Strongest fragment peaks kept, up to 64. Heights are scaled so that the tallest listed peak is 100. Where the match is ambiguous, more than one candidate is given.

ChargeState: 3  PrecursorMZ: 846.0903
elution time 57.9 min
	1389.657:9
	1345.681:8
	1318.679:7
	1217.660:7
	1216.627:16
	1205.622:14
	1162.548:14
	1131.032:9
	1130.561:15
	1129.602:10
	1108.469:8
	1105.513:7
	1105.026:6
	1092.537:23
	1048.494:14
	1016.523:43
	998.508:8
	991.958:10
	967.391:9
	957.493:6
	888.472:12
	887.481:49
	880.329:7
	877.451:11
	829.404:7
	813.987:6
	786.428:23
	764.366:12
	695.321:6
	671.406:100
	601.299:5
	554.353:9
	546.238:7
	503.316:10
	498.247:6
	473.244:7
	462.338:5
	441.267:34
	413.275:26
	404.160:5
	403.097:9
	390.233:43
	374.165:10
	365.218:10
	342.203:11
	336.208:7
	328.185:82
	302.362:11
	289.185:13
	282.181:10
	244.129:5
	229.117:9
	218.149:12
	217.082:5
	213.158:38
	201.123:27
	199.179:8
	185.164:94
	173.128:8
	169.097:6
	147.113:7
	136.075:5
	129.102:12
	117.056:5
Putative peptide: LVDIIC[Carbamidomethyl]DKM[Oxidation]SESLETDPAITAAK [99%]
PTMs: carbamidomethylation on C6 and oxidation on M9
Elemental formula: C107H182N26O40S2
Mass error: +1.7 ppm
Intensity explained: 79%
Backbone bonds with an ion: 18 of 22
Measured neutral mass: 2535.249 Da
Peak assignments: 147.113 is y(1) +K, 218.149 is y(2) +A, 289.185 is y(3) +A, 390.233 is y(4) +T, 503.316 is y(5) +I, 671.406 is y(7) +PA, 336.208 is y(7)^2, 786.428 is y(8) +D, 887.481 is y(9) +T, 1016.523 is y(10) +E, 1129.602 is y(11) +L, 1216.627 is y(12) +S, 1345.681 is y(13) +E, 991.958 is y(18)^2, 1048.494 is y(19)^2 +I, 1105.026 is y(20)^2 +I, 1162.548 is y(21)^2 +D, 213.158 is b(2) +LV, 328.185 is b(3) +D, 441.267 is b(4) +I, 554.353 is b(5) +I, 829.404 is b(7) +C[Carbamidomethyl]D, 957.493 is b(8) +K, 129.102 is y(1)-H2O, 201.123 is y(2)-NH3, 998.508 is y(10)-H2O, 1130.561 is y(21)-CH4SO^2, 695.321 is b(12)-H2O^2, 185.164 is a(2), 413.275 is a(4), 169.097 is int PA, 217.082 is int SE, 229.117 is int DI, 244.129 is int DK, 282.181 is int PAI, 342.203 is int DII, 404.160 is int C[Carbamidomethyl]DK, 888.472 is y(9) iso1, 1105.513 is y(20)^2 iso1
Likely also present: SSQALLSQLYQSPNR (2+, m/z 846.44): 374.165 is b(4), 473.244 is y(4), 601.299 is y(5), 764.366 is y(6), 877.451 is y(7), 1092.537 is y(9), 1205.622 is y(10)

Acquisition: Species listed for the study: Mus musculus and Rattus norvegicus. Brain plasma membrane-enriched fractions solubilised in ComplexioLyte CL-47 or CL-91; anti-TRPC antibody affinity purification on Dynabeads; SDS-PAGE, lanes split at 50 kDa, in-gel tryptic digest; nanoLC C18, positive-mode DDA on LTQ Orbitrap XL or Q Exactive HF-X. Experimental condition: material: brain plasma membrane-enriched fraction; genotype: TRPC1 knockout; treatment: affinity purification with anti-TRPC1 antibodies (1A+1B); extract: solubilised in ComplexioLyte CL-91. The digestion used trypsin.